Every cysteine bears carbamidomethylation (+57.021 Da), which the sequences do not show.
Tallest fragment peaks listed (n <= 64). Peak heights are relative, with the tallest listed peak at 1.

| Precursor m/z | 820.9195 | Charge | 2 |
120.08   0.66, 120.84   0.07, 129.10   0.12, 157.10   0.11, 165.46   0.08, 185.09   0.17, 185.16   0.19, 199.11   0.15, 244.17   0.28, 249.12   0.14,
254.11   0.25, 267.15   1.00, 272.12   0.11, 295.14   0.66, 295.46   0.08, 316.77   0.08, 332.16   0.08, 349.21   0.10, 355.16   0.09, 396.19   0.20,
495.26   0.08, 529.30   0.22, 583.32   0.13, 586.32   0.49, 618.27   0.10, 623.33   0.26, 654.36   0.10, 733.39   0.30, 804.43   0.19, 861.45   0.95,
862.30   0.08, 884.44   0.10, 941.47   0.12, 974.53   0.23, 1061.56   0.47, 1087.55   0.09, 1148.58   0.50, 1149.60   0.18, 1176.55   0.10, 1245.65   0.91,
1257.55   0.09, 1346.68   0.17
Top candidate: FFTPSSIGAFGPSTPK 99%
Modifications: none
Formula: C78H113N17O22
Calculated monoisotopic mass: 1639.8246 Da
Bonds covered: 11 of 15
Neutral mass: 1639.824 Da
Order not shown by the fragments: P12-T14, P15-K16
Annotated peaks: immonium F at 120.08, y1-H2O at 129.10, internal-PS-CO at 157.10, internal-PS at 185.09, internal-TP at 199.11, y2 at 244.17, internal-FT at 249.12, internal-PSS-H2O at 254.11, a2 at 267.15, internal-PSS at 272.12, b2 at 295.14, b3 at 396.19, y5 at 529.30, y6 at 586.32, y13²⁺ at 623.33, y7 at 733.39, y8 at 804.43, y9 at 861.45, y10 at 974.53, y11 at 1061.56, y12 at 1148.58, y13 at 1245.65, y14 at 1346.68

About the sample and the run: The peptides come from proteins digested with trypsin. Acquisition details: instrument Q Exactive HF, fragmentation HCD.